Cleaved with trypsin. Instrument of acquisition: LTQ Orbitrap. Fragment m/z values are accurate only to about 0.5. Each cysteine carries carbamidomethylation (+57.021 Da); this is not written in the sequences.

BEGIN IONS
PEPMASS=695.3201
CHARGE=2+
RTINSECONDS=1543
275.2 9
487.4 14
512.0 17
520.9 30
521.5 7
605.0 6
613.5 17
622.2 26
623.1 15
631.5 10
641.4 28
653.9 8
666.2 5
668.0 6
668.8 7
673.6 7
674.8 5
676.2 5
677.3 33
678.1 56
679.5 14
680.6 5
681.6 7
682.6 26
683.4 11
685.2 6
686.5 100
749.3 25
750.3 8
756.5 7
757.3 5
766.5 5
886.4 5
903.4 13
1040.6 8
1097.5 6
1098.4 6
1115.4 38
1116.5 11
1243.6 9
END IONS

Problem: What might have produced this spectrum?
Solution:
#1 WYHFDHNDKK, probability 99%

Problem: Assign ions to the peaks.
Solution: prec-H2O²⁺ 686.5, b8 1115.4, y8²⁺ 520.9, y5 641.4, b9²⁺ 622.2, b5 749.3, y8-H2O²⁺ 512.0, b3 or y4-NH3 487.4, y7 903.4, b8 13C 1116.5, b9 1243.6, y2 275.2, y8 1040.6, b5 13C 750.3, y6 756.5, b8-NH3 1098.4, b8-H2O 1097.5, b6 886.4

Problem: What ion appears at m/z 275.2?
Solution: m/z 275.2, ion y2, the last 2 residues (KK), charge 1+.

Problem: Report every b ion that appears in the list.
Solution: b5, b6, b8 and b9.

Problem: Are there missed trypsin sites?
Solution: n = 1; after K9.